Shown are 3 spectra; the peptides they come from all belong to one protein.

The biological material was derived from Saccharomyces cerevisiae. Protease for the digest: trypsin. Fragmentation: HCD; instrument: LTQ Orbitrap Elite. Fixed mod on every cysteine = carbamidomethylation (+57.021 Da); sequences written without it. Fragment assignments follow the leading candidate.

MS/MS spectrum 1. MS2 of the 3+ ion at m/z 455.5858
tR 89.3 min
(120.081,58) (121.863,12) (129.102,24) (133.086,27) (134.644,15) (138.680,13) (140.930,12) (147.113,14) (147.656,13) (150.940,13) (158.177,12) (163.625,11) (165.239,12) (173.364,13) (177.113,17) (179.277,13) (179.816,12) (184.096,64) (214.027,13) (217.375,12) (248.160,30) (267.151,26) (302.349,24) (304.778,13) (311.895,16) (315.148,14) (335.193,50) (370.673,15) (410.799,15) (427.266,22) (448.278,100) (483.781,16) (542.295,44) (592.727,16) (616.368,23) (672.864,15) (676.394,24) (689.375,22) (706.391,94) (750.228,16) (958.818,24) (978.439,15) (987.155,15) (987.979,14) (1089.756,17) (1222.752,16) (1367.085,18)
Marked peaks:
m/z 147.113: y(1) +K
m/z 248.160: y(2) +T
m/z 335.193: y(3) +S
m/z 448.278: y(4) +L
m/z 676.394: y(5) +K(succ)
m/z 427.266: b(4)
m/z 542.295: b(5) +D
m/z 689.375: b(6) +F
m/z 129.102: y(1)-18
m/z 120.081: b(2)-18^2
Candidates: {"KQGLDFK(succ)LSTK": "99%"}

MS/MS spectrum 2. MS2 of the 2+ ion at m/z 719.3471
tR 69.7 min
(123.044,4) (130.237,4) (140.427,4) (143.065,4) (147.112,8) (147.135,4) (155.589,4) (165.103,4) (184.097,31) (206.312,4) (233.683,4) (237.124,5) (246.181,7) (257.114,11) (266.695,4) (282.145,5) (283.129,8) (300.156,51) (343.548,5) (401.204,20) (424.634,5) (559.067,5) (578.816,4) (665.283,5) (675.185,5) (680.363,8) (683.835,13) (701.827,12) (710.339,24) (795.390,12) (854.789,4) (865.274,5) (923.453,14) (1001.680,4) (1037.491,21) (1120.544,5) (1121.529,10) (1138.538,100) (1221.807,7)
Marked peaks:
m/z 147.112: y(1) +K
m/z 246.181: y(2) +V
m/z 680.363: y(6)
m/z 795.390: y(7) +D
m/z 923.453: y(8) +Q
m/z 1037.491: y(9) +N
m/z 1138.538: y(10) +T
m/z 683.835: y(11)^2 +K(succ)
m/z 300.156: b(2) +AK(succ)
m/z 401.204: b(3) +T
m/z 282.145: b(2)-18
m/z 283.129: b(2)-17
m/z 710.339: precursor-18^2
Candidates: {"AK(succ)TNQDTEGFVK": "99%"}

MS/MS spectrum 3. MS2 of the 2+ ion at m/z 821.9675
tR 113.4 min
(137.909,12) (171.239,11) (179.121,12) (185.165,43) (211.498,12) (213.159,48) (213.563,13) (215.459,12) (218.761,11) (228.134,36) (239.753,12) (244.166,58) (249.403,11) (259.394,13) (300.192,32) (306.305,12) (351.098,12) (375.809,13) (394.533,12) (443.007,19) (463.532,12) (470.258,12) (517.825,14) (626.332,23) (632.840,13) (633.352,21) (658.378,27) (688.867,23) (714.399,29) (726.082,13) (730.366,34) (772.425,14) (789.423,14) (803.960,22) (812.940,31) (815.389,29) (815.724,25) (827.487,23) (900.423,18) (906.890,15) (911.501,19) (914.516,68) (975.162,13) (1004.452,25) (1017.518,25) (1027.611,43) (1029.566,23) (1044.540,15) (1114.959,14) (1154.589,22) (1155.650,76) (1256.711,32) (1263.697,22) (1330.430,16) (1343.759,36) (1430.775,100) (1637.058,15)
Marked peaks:
m/z 244.166: y(2) +PK
m/z 714.399: y(5) +K(succ)EI
m/z 827.487: y(6) +L
m/z 914.516: y(7) +S
m/z 1027.611: y(8) +L
m/z 1155.650: y(10) +GA
m/z 1256.711: y(11) +T
m/z 1343.759: y(12) +S
m/z 1430.775: y(13) +S
m/z 213.159: b(2) +IV
m/z 300.192: b(3) +S
m/z 470.258: b(5)-18
m/z 185.165: a(2)
Candidates: {"IVSSTGALSLK(succ)EIPK": "99%"}

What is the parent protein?
Dihydrolipoyl dehydrogenase, mitochondrial (LPD1, P09624).

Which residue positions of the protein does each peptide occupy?
IVSSTGALSLKEIPK (191-205), KQGLDFKLSTK (257-267), AKTNQDTEGFVK (420-431).

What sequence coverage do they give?
38 of 499 amino acid residues (8%).